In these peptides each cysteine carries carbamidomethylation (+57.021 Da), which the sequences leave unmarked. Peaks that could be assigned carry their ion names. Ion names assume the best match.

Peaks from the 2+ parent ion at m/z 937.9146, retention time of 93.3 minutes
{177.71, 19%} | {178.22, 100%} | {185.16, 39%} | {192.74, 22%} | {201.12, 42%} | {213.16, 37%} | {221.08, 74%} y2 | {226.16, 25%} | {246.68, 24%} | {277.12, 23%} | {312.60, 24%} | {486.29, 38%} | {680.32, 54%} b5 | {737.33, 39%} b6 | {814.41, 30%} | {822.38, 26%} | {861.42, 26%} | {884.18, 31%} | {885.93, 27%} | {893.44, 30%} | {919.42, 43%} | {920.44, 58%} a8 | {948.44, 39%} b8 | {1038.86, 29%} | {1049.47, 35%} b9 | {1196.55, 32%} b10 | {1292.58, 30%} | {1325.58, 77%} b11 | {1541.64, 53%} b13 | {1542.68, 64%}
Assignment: YRSSWGPNTFESELSD 0.99
Modifications: none; Chemical formula: C82H115N21O30; Calculated mass: 1873.8119 Da; Share of listed intensity explained: 39%; Measured neutral mass: 1873.815 Da; Cleavage: one end was not made by the enzyme; Stretches of unproven order: Y1-W5, P7-N8, S12-E13, S15-D16

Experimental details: Origin (species): Macaca mulatta. Conditions of this sample: material: depleted plasma; health: cortical injury of primary motor cortex; time: 14 days after injury (before second infusion). Digestion enzyme: trypsin. The instrument was Orbitrap Fusion Lumos, and the fragmentation method was HCD.